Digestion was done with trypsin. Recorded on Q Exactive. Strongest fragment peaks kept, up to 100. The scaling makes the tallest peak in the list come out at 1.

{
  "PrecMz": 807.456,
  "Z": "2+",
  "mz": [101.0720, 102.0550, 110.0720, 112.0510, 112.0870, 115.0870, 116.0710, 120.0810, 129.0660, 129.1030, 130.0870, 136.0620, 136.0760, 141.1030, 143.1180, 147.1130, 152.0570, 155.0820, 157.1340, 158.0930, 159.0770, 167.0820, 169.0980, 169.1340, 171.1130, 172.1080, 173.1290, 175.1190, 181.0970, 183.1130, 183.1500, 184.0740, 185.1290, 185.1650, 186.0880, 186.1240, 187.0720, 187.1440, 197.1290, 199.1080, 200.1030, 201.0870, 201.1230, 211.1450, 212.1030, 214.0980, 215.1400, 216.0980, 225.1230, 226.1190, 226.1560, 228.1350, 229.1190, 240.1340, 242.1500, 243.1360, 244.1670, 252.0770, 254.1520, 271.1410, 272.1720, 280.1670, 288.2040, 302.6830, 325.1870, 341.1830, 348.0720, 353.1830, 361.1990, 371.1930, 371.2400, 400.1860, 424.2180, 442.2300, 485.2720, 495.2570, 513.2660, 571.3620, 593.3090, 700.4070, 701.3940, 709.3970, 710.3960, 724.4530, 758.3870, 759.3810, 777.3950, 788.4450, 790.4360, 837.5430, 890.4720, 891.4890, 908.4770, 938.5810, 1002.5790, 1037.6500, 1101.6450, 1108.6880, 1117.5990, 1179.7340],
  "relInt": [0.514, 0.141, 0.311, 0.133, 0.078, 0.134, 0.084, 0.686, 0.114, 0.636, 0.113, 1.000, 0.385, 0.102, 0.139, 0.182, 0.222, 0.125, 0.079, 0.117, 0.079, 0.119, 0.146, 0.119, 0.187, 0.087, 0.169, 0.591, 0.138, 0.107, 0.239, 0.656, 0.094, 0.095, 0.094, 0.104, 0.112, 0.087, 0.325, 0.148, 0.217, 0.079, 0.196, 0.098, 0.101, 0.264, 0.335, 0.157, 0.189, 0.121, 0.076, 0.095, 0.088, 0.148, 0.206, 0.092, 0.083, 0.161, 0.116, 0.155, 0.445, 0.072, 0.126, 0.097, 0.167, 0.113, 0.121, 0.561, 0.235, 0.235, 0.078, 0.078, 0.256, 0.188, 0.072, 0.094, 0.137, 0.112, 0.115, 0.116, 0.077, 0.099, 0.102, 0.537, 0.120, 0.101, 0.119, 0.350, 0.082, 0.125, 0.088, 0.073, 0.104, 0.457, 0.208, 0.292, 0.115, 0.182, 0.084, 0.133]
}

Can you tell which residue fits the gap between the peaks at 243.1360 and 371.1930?
The residue matching the gap of 128.0570 is glutamine (Q), residue mass 128.0586.

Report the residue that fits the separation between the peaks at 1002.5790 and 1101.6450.
A gap of 99.0660 fits valine (V), residue mass 99.0684.

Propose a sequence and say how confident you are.
EIQAAVTIPVM[+15.9949]AKAR
Estimated confidence: 0.99

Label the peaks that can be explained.
y1 = 175.12, y7 = 788.45, y9 = 1002.58, y10 = 1101.65, b2 = 243.14, b3 = 371.19, b4 = 442.23, b5 = 513.27, y1-NH3 = 158.09, y9-CH4SO = 938.58, y10-CH4SO = 1037.65, y11-CH4SO = 1108.69, b2-H2O = 225.12, b3-H2O = 353.18, b4-H2O = 424.22, b5-H2O = 495.26, a1 = 102.06, a2 = 215.14, a5 = 485.27, imm(Q) = 101.07, imm(R-NH3) = 112.09

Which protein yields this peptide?
Probable pyridoxal 5'-phosphate synthase subunit pdx-1 (pdx-1, Q9C1K6), residues 75 to 89.

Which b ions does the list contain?
b2, b3, b4 and b5.

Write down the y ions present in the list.
y1, y7, y9 and y10.

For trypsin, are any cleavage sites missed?
missed=1; after K13.